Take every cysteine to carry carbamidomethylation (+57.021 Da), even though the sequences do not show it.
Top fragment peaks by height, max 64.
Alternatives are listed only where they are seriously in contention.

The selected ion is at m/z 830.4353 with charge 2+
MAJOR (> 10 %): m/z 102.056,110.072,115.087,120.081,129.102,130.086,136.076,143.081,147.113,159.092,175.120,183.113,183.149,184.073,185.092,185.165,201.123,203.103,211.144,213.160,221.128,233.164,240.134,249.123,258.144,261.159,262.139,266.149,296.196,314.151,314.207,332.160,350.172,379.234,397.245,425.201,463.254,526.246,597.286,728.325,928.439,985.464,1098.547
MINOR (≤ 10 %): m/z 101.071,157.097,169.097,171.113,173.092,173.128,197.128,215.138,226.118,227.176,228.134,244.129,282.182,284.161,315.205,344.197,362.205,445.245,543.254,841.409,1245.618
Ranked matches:
1. LVTTFIGSLMATYDK - 99%
Modified residues: none
Chemical formula: C76H122N16O23S
Calculated monoisotopic mass: 1658.8589 Da
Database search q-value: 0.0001
Protein match: Fimbrin (fim, Q7RVP7)
Taxon: Neurospora crassa
Matched peaks: 147.113 = y1 | 262.139 = y2 | 425.201 = y3 | 526.246 = y4 | 597.286 = y5 | 728.325 = y6 | 841.409 = y7 | 928.439 = y8 | 985.464 = y9 | 1098.547 = y10 | 1245.618 = y11 | 213.160 = b2 | 314.207 = b3 | 129.102 = y1-H2O | 130.086 = y1-NH3 | 244.129 = y2-H2O | 296.196 = b3-H2O | 397.245 = b4-H2O | 185.165 = a2 | 171.113 = IG internal | 173.092 = AT internal | 173.128 = VT-CO internal | 183.113 = VT-H2O internal | 185.092 = TT-H2O internal | 201.123 = VT internal | 203.103 = TT internal | 221.128 = TF-CO internal | 233.164 = FI-CO internal | 240.134 = IGS-H2O internal | 249.123 = TF internal | 258.144 = IGS internal | 261.159 = FI internal | 314.151 = SLM-H2O internal | 332.160 = SLM internal | 344.197 = TFI-H2O internal | 350.172 = TTF internal | 362.205 = TFI internal | 463.254 = TTFI internal | 120.081 = immonium F | 136.076 = immonium Y

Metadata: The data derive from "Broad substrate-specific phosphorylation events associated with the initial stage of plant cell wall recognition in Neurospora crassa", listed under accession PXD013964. The sample originates from Neurospora crassa. The sample: strain: FGSC 2489; genotype: wild type; medium: Vogel's salts, pre-grown on 2% sucrose; treatment: glucomannodextrins; dose: 2 mM; time: 2 minute. Proteins were digested with trypsin. Instrument of acquisition: Q Exactive.